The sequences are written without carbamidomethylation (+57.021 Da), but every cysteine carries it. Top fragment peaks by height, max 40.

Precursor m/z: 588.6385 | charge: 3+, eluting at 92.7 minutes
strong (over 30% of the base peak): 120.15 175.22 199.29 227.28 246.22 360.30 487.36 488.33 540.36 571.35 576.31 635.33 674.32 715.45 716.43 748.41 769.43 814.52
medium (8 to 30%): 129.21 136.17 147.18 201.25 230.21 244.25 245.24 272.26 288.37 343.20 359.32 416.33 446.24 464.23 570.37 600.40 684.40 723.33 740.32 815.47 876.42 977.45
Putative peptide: M(+15.99)QTSPLLTQLM(+15.99)EALR (prob. 0.99)
PTMs: oxidation on M1 and oxidation on M11
Formula: C74H130N20O25S2
Precursor mass error: -1.2 ppm
Matched intensity: 34%
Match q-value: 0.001
Precursor neutral mass: 1762.894 Da
Assignments: 120.15 = a1 | 175.22 = y1 | 288.37 = y2 | 359.32 = y3 | 446.24 = b4-H2O | 464.23 = b4 | 488.33 = y4 | 635.33 = y5 | 674.32 = b6 | 748.41 = y6 | 769.43 = b7-H2O | 876.42 = y7 | 977.45 = y8

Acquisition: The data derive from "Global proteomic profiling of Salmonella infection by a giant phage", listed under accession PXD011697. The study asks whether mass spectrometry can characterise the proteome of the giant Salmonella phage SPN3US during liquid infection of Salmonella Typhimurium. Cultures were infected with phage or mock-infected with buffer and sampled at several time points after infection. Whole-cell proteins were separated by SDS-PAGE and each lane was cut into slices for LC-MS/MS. Experimental condition: organism: Salmonella enterica serovar Typhimurium; material: cells; medium: M9CA medium with glucose. The protease here was trypsin. Analysis was carried out on Orbitrap Fusion Lumos. Fragments were measured at unit resolution, so match them within 0.5 m/z.